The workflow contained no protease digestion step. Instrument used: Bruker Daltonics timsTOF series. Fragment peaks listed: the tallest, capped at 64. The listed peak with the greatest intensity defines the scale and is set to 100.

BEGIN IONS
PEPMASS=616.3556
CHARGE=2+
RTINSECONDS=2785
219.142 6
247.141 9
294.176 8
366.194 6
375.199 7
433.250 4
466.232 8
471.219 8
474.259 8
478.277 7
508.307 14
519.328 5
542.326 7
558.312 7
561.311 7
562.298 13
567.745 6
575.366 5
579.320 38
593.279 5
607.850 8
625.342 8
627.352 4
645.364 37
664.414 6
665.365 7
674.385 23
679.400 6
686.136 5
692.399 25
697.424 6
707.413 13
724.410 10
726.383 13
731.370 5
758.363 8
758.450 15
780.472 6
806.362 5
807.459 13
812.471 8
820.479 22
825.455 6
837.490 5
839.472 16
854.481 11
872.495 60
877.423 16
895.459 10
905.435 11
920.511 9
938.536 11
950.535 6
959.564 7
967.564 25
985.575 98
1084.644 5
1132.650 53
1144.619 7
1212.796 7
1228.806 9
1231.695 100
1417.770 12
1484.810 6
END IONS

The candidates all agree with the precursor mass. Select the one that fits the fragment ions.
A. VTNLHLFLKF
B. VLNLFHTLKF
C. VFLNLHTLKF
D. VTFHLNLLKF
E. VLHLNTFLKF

Answer: C
Series b and y, matched ions: 4 for A, 7 for B, 12 for C, 4 for D and 4 for E.

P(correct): 0.99
Peak annotations:
* 1231.695 = p
* 985.575 = y8
* 872.495 = y7
* 1132.650 = y9
* 645.364 = y5
* 967.564 = y8-H2O
* 758.450 = y6
* 508.307 = y4
* 807.459 = b7-H2O
* 854.481 = y7-H2O
* 938.536 = b8
* 724.410 = b6
* 247.141 = b2
* 920.511 = b8-H2O
* 607.850 = p-NH3 2+
* 474.259 = b4
* 294.176 = y2
* 466.232 = int NLHT
* 558.312 = y9-NH3 2+
* 478.277 = int LNLH
* 375.199 = int FLN
* 825.455 = b7
* 219.142 = a2
* 627.352 = y5-H2O